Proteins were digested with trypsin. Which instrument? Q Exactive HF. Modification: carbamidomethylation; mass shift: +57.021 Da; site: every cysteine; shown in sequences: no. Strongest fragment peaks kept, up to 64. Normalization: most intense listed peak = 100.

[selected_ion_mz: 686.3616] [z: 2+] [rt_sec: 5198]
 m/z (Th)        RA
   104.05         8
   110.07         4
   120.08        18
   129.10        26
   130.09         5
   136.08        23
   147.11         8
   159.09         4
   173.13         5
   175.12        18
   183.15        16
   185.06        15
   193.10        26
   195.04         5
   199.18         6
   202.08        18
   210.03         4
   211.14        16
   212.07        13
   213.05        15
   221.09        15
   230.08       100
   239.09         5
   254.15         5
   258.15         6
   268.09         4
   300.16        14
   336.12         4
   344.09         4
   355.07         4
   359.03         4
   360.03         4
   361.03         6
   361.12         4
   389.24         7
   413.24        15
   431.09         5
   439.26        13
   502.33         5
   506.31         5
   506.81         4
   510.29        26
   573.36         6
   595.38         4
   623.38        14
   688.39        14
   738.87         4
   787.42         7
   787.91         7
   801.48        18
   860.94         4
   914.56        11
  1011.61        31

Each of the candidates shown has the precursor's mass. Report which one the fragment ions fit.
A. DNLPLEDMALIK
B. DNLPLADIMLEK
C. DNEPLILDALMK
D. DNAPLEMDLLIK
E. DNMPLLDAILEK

Candidate E: DNMPLLDAILEK.

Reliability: confident
Fragment matches: {"y1": 147.11, "y3": 389.24, "y4": 502.33, "y5": 573.36, "y6": 688.39, "y7": 801.48, "y8": 914.56, "y9": 1011.61, "y9^2+": 506.31, "b2": 230.08, "b3": 361.12, "y1-18": 129.10, "y1-17": 130.09, "y2-18": 258.15, "b2-18": 212.07, "b2-17": 213.05, "b3-17": 344.09, "a2": 202.08, "int(PL-28)": 183.15, "int(PL)": 211.14, "int(LDA)": 300.16, "int(PLLD)": 439.26, "int(PLLDA)": 510.29, "int(PLLDAI)": 623.38, "M immonium": 104.05}